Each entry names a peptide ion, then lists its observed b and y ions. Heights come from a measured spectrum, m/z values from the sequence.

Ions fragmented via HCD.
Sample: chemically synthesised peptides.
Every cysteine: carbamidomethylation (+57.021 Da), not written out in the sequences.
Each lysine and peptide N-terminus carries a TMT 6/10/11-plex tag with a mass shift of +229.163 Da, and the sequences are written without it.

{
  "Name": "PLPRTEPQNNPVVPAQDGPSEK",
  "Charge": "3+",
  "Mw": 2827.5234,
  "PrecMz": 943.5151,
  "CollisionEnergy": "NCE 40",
  "peaks": [[376.276, 0.40, "y1"], [440.307, 0.10, "b2"], [462.279, 0.07, "b6(2+)"], [505.318, 0.11, "y2"], [574.835, 0.07, "b8(2+)"], [579.304, 0.03, "y9(2+)"], [592.350, 0.03, "y3"], [631.856, 0.33, "b9(2+)"], [688.878, 1.00, "b10(2+)"], [737.404, 0.52, "b11(2+)"], [746.425, 0.75, "y5"], [786.938, 0.26, "b12(2+)"], [836.473, 0.04, "b13(2+)"], [861.452, 0.21, "y6"], [923.551, 0.10, "b6"], [989.510, 0.08, "y7"], [1060.547, 0.07, "y8"], [1148.662, 0.04, "b8"], [1157.600, 0.47, "y9"], [1256.668, 0.05, "y10"], [1262.705, 0.07, "b9"], [1376.748, 0.22, "b10"]]
}

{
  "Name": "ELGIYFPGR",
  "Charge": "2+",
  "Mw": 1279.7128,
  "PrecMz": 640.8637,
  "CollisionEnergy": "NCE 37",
  "peaks": [[175.119, 1.00, "y1"], [329.193, 0.33, "y3"], [359.213, 0.54, "b1"], [472.297, 0.09, "b2"], [476.262, 0.14, "y4"], [529.318, 0.32, "b3"], [639.325, 0.13, "y5"], [642.402, 0.70, "b4"], [805.466, 0.60, "b5"], [809.430, 0.16, "y7"], [922.515, 0.16, "y8"], [952.534, 0.32, "b6"], [1106.608, 0.11, "b8"]]
}

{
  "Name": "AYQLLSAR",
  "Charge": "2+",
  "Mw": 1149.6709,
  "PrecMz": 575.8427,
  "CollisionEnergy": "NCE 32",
  "peaks": [[175.119, 0.98, "y1"], [246.156, 0.10, "y2"], [301.207, 0.50, "b1"], [333.188, 0.10, "y3"], [446.272, 0.13, "y4"], [464.271, 0.23, "b2"], [559.356, 0.17, "y5"], [592.329, 0.74, "b3"], [687.415, 0.23, "y6"], [705.413, 1.00, "b4"], [818.497, 0.76, "b5"], [850.478, 0.64, "y7"], [905.529, 0.56, "b6"], [976.567, 0.29, "b7"]]
}

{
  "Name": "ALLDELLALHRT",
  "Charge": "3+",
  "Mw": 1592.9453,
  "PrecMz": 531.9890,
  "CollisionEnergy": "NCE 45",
  "peaks": [[207.116, 0.06, "y3(2+)"], [263.658, 0.03, "y4(2+)"], [276.167, 0.10, "y2"], [299.177, 0.02, "y5(2+)"], [301.207, 0.30, "b1"], [413.226, 0.22, "y3"], [414.291, 0.44, "b2"], [526.310, 0.20, "y4"], [527.375, 0.23, "b3"], [597.347, 0.41, "y5"], [642.402, 1.00, "b4"], [710.431, 0.20, "y6"], [771.445, 0.65, "b5"], [823.515, 0.03, "y7"], [884.529, 0.11, "b6"], [997.613, 0.01, "b7"]]
}

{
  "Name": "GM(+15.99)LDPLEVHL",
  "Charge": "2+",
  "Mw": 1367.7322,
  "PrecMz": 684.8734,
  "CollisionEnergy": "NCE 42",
  "peaks": [[269.161, 1.00, "y2"], [287.192, 0.10, "b1"], [368.229, 0.08, "y3"], [434.227, 0.11, "b2"], [497.272, 0.01, "y4"], [547.311, 0.06, "b3"], [662.338, 0.45, "b4"], [707.409, 0.02, "y6"], [759.391, 0.04, "b5"], [872.475, 0.05, "b6"], [1001.518, 0.08, "b7"]]
}

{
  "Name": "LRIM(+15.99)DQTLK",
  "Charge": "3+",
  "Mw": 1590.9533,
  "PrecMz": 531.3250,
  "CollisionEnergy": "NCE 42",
  "peaks": [[245.184, 0.02, "y2(2+)"], [250.181, 0.25, "b2(2+)"], [306.723, 0.02, "b3(2+)"], [343.254, 0.12, "b1"], [376.276, 1.00, "y1"], [380.241, 0.01, "b4(2+)"], [437.755, 0.12, "b5(2+)"], [489.360, 0.65, "y2"], [499.355, 0.06, "b2"], [501.784, 0.05, "b6(2+)"], [552.308, 0.02, "b7(2+)"], [590.407, 0.38, "y3"], [718.466, 0.33, "y4"], [833.493, 0.07, "y5"], [874.502, 0.01, "b5"]]
}

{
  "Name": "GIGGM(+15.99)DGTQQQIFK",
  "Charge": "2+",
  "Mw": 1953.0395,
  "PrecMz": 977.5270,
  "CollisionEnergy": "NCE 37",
  "peaks": [[287.192, 0.49, "b1"], [376.276, 0.84, "y1"], [400.276, 0.41, "b2"], [457.297, 0.22, "b3"], [514.319, 0.23, "b4"], [523.344, 1.00, "y2"], [636.428, 0.43, "y3"], [661.354, 0.04, "b5"], [764.487, 0.27, "y4"], [776.381, 0.13, "b6"], [833.402, 0.03, "b7"], [892.545, 0.19, "y5"], [934.450, 0.05, "b8"], [1020.604, 0.20, "y6"], [1062.509, 0.06, "b9"], [1121.652, 0.04, "y7"], [1178.673, 0.38, "y8"], [1190.567, 0.05, "b10"], [1293.700, 0.08, "y9"], [1318.626, 0.05, "b11"], [1431.710, 0.02, "b12"], [1497.757, 0.02, "y11"], [1578.778, 0.01, "b13"]]
}

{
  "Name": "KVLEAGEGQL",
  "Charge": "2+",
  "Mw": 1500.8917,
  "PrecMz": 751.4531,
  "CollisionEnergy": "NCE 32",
  "peaks": [[132.102, 0.02, "y1"], [260.160, 0.08, "y2"], [317.182, 0.05, "y3"], [500.334, 0.37, "b5(2+)"], [503.246, 0.02, "y5"], [528.845, 0.50, "b6(2+)"], [574.283, 0.05, "y6"], [587.428, 0.31, "b1"], [593.366, 0.99, "b7(2+)"], [621.877, 0.81, "b8(2+)"], [685.906, 1.00, "b9(2+)"], [799.581, 0.19, "b3"], [928.623, 0.29, "b4"], [999.660, 0.15, "b5"], [1056.682, 0.14, "b6"], [1185.724, 0.16, "b7"], [1242.746, 0.13, "b8"]]
}

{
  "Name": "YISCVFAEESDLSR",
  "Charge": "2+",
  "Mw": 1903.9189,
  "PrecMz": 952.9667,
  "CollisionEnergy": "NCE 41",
  "peaks": [[175.119, 0.54, "y1"], [262.151, 0.12, "y2"], [375.235, 0.83, "y3"], [393.234, 1.00, "b1"], [490.262, 0.07, "y4"], [506.318, 0.37, "b2"], [577.294, 0.23, "y5"], [593.350, 0.19, "b3"], [706.337, 0.20, "y6"], [753.380, 0.43, "b4"], [852.449, 0.43, "b5"], [906.416, 0.07, "y8"], [999.517, 0.22, "b6"], [1053.485, 0.17, "y9"], [1070.554, 0.11, "b7"], [1152.553, 0.07, "y10"], [1199.597, 0.07, "b8"], [1312.584, 0.07, "y11"], [1399.616, 0.19, "y12"], [1512.700, 0.13, "y13"], [1530.698, 0.03, "b11"]]
}

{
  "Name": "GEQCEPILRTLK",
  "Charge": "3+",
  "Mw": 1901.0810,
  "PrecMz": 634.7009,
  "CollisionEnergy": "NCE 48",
  "peaks": [[287.192, 0.49, "b1"], [373.758, 0.03, "y4(2+)"], [376.276, 0.93, "y1"], [416.234, 1.00, "b2"], [430.300, 0.05, "y5(2+)"], [486.842, 0.01, "y6(2+)"], [489.360, 0.37, "y2"], [535.368, 0.22, "y7(2+)"], [544.293, 0.92, "b3"], [590.407, 0.38, "y3"], [599.890, 0.01, "y8(2+)"], [656.848, 0.02, "b9(2+)"], [704.323, 0.44, "b4"], [746.509, 0.01, "y4"], [833.366, 0.54, "b5"], [859.593, 0.02, "y5"], [930.419, 0.10, "b6"], [1043.503, 0.07, "b7"], [1069.729, 0.06, "y7"], [1156.587, 0.03, "b8"]]
}

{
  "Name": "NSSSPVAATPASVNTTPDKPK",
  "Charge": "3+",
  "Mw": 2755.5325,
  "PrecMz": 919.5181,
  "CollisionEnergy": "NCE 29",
  "peaks": [[344.213, 0.13, "b1"], [376.276, 0.24, "y1"], [415.797, 0.90, "y3(2+)"], [431.245, 0.09, "b2"], [473.328, 0.57, "y2"], [518.277, 0.13, "b3"], [521.837, 0.42, "y5(2+)"], [572.361, 0.13, "y6(2+)"], [605.309, 0.34, "b4"], [622.884, 0.14, "y7(2+)"], [679.906, 0.20, "y8(2+)"], [772.956, 0.16, "y10(2+)"], [801.430, 0.46, "b6"], [830.586, 0.35, "y3"], [857.001, 0.39, "y12(2+)"], [872.468, 0.39, "b7"], [907.525, 0.12, "y13(2+)"], [943.043, 0.06, "y14(2+)"], [943.505, 0.51, "b8"], [978.562, 0.07, "y15(2+)"], [1042.666, 0.86, "y5"], [1044.552, 1.00, "b9"], [1076.623, 0.09, "y17(2+)"], [1143.714, 0.22, "y6"], [1212.642, 0.12, "b11"], [1244.761, 0.16, "y7"], [1358.804, 0.35, "y8"], [1398.743, 0.09, "b13"], [1712.995, 0.14, "y12"], [1926.961, 0.07, "b18"]]
}